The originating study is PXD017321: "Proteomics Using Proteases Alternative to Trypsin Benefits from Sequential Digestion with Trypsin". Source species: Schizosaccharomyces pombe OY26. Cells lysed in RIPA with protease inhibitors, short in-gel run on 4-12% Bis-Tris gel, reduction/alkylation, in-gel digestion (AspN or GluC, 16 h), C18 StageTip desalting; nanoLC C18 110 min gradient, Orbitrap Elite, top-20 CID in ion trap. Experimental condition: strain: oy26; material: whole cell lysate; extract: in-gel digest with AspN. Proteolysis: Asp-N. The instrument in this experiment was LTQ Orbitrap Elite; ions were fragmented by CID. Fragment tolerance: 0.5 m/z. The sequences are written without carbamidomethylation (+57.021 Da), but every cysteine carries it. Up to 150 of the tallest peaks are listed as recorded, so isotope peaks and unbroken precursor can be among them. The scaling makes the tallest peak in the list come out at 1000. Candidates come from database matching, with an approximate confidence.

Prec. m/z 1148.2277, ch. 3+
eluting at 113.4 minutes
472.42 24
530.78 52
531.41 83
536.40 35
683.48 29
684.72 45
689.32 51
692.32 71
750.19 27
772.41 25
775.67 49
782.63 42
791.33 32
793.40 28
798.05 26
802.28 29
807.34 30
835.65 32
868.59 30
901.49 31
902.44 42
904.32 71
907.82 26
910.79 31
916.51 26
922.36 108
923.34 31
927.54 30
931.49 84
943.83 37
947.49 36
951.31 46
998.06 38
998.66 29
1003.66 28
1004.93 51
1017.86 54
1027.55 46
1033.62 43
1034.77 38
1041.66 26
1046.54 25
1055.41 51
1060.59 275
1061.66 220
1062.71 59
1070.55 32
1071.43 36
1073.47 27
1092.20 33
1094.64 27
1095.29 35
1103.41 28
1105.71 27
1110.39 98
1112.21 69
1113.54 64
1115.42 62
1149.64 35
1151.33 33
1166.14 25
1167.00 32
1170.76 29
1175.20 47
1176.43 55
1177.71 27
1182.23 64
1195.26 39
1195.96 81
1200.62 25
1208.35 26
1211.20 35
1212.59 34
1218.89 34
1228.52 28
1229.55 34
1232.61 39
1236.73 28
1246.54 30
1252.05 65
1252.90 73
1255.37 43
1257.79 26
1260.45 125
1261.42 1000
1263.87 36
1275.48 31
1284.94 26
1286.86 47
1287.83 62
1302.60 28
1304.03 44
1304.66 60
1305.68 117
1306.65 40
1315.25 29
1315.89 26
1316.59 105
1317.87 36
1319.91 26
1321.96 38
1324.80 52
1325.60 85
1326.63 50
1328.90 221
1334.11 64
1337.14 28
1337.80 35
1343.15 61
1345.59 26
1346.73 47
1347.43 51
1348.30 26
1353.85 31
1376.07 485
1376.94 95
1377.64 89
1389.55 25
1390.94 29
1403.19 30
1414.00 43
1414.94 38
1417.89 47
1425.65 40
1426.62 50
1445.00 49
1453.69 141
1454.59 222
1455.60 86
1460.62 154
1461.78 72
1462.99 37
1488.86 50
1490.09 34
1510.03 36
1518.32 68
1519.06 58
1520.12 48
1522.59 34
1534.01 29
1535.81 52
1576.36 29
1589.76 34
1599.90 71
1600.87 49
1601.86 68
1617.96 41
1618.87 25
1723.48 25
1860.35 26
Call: DKYEGVTEPEGEFELTEAIEDGPRPFKVFL as its M+1 isotope
Confidence: 85%
Modified residues: none
Molecular formula: C157H233N35O52
Monoisotopic mass: 3440.6664 Da
Explained intensity: 21%
Order not shown by the fragments: D1-V6, P9-T16, E20-D21, P23-L30
Peak identities: 1376.07 (y24++) | 1060.59 (y9) | 1061.66 (y9 13C) | 1453.69 (y26++ or a13) | 1260.45 (y22++ or b23-NH3++) | 922.36 (b8) | 1110.39 (y19-H2O++ or y19-NH3++) | 1325.60 (y23++) | 692.32 (b6) | 1304.66 (y11) | 1488.86 (y13) | 1417.89 (y12) | 1617.96 (y14) | 923.34 (b8 13C) | 1003.66 (y8) | 793.40 (b7) | 1618.87 (y14 13C)